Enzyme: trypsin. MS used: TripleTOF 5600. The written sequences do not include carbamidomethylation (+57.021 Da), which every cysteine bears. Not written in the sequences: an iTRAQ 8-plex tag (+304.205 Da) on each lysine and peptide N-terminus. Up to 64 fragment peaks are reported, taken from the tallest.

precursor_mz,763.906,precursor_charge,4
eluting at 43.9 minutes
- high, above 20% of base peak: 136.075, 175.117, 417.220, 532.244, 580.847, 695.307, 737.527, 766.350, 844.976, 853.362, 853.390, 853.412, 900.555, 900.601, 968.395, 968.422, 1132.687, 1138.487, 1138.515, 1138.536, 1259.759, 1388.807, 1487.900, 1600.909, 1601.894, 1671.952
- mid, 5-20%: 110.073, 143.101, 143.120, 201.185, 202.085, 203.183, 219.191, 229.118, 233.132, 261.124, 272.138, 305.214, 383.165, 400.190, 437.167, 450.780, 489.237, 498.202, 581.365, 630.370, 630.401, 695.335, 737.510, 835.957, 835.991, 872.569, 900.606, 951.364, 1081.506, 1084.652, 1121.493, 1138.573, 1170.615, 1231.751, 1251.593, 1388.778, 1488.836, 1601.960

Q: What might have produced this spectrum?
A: KYPYVEVNSILGIDSAYDQNR, 99%

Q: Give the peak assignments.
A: 136.075 is Imm-Y, 175.117 is y1, 229.118 is internal-VE, 261.124 is internal-YP, 272.138 is y2-NH3, 305.214 is intact tag, 400.190 is y3-NH3, 417.220 is y3, 437.167 is internal-DSAY, 489.237 is internal-PYVE, 532.244 is y4, 580.847 is b4++, 695.307 is y5, 737.510 is b1, 766.350 is y6, 835.957 is b9-H2O++, 844.976 is b9++, 853.390 is y7, 872.569 is a2, 951.364 is y8-NH3, 968.395 is y8, 1081.506 is y9, 1121.493 is y10-NH3, 1138.515 is y10, 1251.593 is y11, 1259.759 is b5, 1388.807 is b6, 1487.900 is b7, 1601.894 is b8, 1671.952 is b9-NH3

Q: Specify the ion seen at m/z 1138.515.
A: The m/z 1138.515 peak is y10, meaning the last 10 residues (GIDSAYDQNR), charge 1+.

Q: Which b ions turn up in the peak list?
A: b1, b4, b5, b6, b7, b8 and b9.

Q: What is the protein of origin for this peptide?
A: UDP-glucose glycoprotein glucosyltransferase 1 (UGGT1, A0ABI7YAP5), residues 596 to 616.